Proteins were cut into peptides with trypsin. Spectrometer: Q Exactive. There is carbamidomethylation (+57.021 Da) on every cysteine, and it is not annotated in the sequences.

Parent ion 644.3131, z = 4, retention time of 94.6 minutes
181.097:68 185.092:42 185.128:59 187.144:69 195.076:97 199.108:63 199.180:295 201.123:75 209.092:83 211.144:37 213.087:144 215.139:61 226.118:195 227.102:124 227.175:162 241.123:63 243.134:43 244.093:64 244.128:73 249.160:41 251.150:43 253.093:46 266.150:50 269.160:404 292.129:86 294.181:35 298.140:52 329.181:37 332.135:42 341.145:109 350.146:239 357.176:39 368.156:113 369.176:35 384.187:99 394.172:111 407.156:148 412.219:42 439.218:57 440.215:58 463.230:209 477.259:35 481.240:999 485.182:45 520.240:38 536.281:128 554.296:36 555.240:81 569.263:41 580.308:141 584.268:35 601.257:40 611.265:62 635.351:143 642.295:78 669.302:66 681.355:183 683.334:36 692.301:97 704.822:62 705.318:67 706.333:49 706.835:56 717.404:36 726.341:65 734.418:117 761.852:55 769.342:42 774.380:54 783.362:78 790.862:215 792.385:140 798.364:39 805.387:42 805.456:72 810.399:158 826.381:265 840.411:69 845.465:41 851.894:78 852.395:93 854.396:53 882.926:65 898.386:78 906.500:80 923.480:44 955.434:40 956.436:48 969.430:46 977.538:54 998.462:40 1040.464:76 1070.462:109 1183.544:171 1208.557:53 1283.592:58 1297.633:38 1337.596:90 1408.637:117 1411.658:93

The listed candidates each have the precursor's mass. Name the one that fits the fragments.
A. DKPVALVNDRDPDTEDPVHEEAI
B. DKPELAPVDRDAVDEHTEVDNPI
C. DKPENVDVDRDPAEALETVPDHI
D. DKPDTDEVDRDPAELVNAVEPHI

The answer is C.

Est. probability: 0.99
Peak identities: b2-H2O 226.118, b2-NH3 227.102, y4^2 241.123, b2 244.128, y2-H2O 251.150, y2 269.160, int PAE 298.140, int PEN 341.145, int PDH 350.146, int PAEA 369.176, y3 384.187, b8-H2O^2 440.215, y4-H2O 463.230, y4 481.240, int PENVD 555.240, y5 580.308, b5 584.268, b11^2 642.295, y6 681.355, b6 683.334, b13^2 726.341, b14^2 790.862, y7-H2O 792.385, b7 798.364, y7 810.399, b15^2 826.381, b16^2 882.926, y8 923.480, b11 1283.592